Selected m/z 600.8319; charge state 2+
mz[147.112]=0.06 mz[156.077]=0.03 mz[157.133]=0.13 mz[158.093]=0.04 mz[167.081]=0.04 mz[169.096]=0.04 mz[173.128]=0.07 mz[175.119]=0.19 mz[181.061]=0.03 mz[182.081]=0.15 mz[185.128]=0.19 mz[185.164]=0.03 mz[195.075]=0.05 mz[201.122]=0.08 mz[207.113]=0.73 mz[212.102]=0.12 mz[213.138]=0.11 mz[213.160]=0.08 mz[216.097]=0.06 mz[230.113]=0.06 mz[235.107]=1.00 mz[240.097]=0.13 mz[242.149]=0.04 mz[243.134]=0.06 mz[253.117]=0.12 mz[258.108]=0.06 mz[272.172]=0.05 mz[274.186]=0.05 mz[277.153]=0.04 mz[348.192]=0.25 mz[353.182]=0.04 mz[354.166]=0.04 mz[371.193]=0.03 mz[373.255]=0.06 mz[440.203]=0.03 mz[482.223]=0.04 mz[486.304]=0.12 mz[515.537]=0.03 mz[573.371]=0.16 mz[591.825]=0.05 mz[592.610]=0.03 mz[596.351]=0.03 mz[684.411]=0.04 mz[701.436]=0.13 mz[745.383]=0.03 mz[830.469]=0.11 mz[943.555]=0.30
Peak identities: 943.555 -> y8; 175.119 -> y1; 573.371 -> y5; 240.097 -> b2-H2O; 701.436 -> y6; 830.469 -> y7; 258.108 -> b2; 230.113 -> a2; 373.255 -> y3; 591.825 -> parent-H2O++; 274.186 -> y2; 482.223 -> b4-H2O; 158.093 -> y1-NH3; 354.166 -> b3-NH3; 353.182 -> b3-H2O; 371.193 -> b3
Proposed peptides:
  QELEQSLVVR (confidence 0.99)
Modified residues: none | Mass error: -1.5 ppm | Share of listed intensity explained: 28% | Bond coverage: 7 of 9 | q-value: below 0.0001 | Protein: SWI/SNF-related matrix-associated actin-dependent regulator of chromatin subfamily D member 3 (SMARCD3, Q6STE5) | Measured neutral mass: 1199.649 Da

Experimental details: Sample species: Homo sapiens. Recorded for this sample: material: cells; extract: streptavidin pull-down of biotinylated proteins. Protein cleavage by trypsin. The spectra were recorded on Q Exactive HF. Peaks come from MaxQuant's processed lists, in which most multiply charged fragments are given as 1+.